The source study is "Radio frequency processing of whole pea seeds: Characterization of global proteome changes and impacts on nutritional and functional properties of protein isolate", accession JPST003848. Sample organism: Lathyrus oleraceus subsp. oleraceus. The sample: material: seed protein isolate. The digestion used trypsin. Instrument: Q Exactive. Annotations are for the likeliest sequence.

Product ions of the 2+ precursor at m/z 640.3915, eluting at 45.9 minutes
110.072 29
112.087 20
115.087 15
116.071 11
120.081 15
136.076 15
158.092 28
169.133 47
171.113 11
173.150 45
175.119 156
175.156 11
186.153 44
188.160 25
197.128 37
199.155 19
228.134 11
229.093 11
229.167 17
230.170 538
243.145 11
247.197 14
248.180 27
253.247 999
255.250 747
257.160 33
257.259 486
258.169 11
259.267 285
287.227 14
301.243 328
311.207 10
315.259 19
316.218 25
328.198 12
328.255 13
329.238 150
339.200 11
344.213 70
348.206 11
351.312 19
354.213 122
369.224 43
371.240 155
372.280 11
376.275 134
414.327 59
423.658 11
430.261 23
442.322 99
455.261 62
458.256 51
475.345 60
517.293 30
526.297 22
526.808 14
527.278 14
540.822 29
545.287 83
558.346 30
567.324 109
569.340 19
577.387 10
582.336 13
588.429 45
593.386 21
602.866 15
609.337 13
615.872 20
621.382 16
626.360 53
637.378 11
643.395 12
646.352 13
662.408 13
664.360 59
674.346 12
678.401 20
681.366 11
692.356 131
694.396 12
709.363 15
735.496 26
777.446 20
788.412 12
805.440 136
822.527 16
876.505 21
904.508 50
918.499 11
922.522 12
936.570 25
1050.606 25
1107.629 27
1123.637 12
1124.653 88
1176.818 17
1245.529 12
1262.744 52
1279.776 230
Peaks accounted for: 376.28 -> y1, 475.35 -> y2, 588.43 -> y3, 735.50 -> y4, 822.53 -> y5, 936.57 -> y6, 344.21 -> b1, 458.26 -> b2, 545.29 -> b3, 692.36 -> b4, 805.44 -> b5, 904.51 -> b6, 527.28 -> b3-H2O, 674.35 -> b4-H2O, 788.41 -> b5-NH3, 316.22 -> a1, 430.26 -> a2, 517.29 -> a3, 664.36 -> a4, 777.45 -> a5, 1279.78 -> precursor, 120.08 -> immonium F, 230.17 -> tag ion
Ranked matches: {"[+229.1629]-NNSFLVK[+229.1629]": "90%"}
Molecular formula: C53[13C]8H100N12[15N]2O15
Mass error: -1.3 ppm
Precursor neutral mass: 1278.768 Da